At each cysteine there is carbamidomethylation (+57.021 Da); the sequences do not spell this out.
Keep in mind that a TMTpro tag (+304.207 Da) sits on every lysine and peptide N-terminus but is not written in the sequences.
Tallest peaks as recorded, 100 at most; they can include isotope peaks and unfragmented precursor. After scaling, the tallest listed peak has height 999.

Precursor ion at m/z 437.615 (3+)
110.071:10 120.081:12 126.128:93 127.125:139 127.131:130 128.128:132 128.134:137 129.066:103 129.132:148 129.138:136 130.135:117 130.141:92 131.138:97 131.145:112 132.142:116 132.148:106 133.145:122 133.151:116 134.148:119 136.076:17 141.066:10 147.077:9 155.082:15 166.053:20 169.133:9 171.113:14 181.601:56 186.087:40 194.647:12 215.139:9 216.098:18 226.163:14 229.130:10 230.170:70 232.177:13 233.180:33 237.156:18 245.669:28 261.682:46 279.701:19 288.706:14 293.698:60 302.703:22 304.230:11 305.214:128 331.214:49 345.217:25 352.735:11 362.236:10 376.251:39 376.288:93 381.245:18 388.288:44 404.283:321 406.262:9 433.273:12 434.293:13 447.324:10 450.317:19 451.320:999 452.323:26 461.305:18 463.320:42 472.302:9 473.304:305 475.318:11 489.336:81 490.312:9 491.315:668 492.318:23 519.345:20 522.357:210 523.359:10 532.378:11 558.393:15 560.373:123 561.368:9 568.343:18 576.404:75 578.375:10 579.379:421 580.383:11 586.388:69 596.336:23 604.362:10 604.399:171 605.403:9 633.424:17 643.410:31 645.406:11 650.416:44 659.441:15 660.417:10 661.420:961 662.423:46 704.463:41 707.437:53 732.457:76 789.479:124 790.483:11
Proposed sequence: VSLGAGAK
Confidence: confident, 99%
Formula: C46[13C]14H105N11[15N]4O16 | Theoretical neutral mass: 1309.8215 Da | Bond coverage: 7 of 7 | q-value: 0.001 | Protein's organism: Mus musculus
Explained peaks: y1+ 451.32, b4+ 661.42, b2+ 491.32, y3+ 579.38, b1+ 404.28, b2-H2O+ 473.30, y2+ 522.36, b3+ 604.40, reporter ion 129.13, reporter ion 127.13, reporter ion 128.13, reporter ion 129.14, reporter ion 128.13, reporter ion 127.13, cleaved tag 305.21, b6+ 789.48, reporter ion 133.15, reporter ion 134.15, reporter ion 130.14, reporter ion 133.15, reporter ion 132.14, reporter ion 131.15, reporter ion 132.15, GA internal 129.07, reporter ion 131.14, reporter ion 126.13, a1+ 376.29, reporter ion 130.14, b5+ 732.46, a3+ 576.40, b3-H2O+ 586.39, y5+ 707.44, b4+ iso1 662.42, y2++ 261.68, y4+ 650.42, a2+ 463.32, a5+ 704.46, GAG internal 186.09, b4-H2O+ 643.41, y1+ iso1 452.32, b2+ iso1 492.32, a4+ 633.42, LG internal 171.11, y1++ 226.16, y1-NH3+ 434.29, b6+ iso1 790.48, y3+ iso1 580.38, y2+ iso1 523.36, y3-H2O+ 561.37, b3+ iso1 605.40

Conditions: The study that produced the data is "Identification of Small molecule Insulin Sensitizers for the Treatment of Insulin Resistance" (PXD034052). This one is from Mus musculus. Conditions of this sample: multiplex: pooled TMTpro-16plex channels of mixed experimental conditions. Digestion of the proteins employed trypsin. Instrument: Orbitrap Eclipse (fragmentation by HCD).